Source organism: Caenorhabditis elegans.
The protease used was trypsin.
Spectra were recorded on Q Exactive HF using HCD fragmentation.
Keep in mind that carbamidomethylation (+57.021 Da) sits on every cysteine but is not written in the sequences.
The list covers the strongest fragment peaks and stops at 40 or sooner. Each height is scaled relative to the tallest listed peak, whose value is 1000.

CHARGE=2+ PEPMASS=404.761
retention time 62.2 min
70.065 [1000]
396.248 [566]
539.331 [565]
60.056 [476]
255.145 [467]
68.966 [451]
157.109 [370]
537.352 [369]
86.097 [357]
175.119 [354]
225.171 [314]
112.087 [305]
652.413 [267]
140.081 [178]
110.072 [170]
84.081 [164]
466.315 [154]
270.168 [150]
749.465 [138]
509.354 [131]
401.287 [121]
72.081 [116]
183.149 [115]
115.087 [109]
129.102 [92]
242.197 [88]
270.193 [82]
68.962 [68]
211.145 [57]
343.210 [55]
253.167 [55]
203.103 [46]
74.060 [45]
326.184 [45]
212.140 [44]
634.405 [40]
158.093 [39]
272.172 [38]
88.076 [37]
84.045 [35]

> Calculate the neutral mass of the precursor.
The m/z less the proton mass (1.00728), all multiplied by 2, is 807.507 Da.

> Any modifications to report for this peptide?
No.

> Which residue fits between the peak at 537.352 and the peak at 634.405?
The spacing of 97.053 matches proline (P), whose residue mass is 97.053.

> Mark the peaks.
70.065 = P immonium | 396.248 = parent-NH3++ | 539.331 = y5+ | 255.145 = y2-NH3+ | 157.109 = y1-H2O+ | 537.352 = b5+ | 86.097 = L/I immonium | 175.119 = y1+ | 112.087 = R-NH3 immonium | 652.413 = y6+ | 466.315 = b4+ | 270.168 = y5++ | 509.354 = a5+ | 72.081 = V immonium | 183.149 = int. LP-CO | 242.197 = a2+ | 270.193 = b2+ | 211.145 = int. LP | 343.210 = y3+ | 253.167 = b2-NH3+ | 326.184 = y3-NH3+ | 634.405 = b6+ | 158.093 = y1-NH3+ | 272.172 = y2+

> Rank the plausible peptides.
RLPVAPR [0.99]

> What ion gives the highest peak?
mz=70.065; ion=P immonium; description=the immonium ion of proline

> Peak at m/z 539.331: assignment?
m/z 539.331 corresponds to y5+, i.e. the last 5 residues (PVAPR), charge 1+.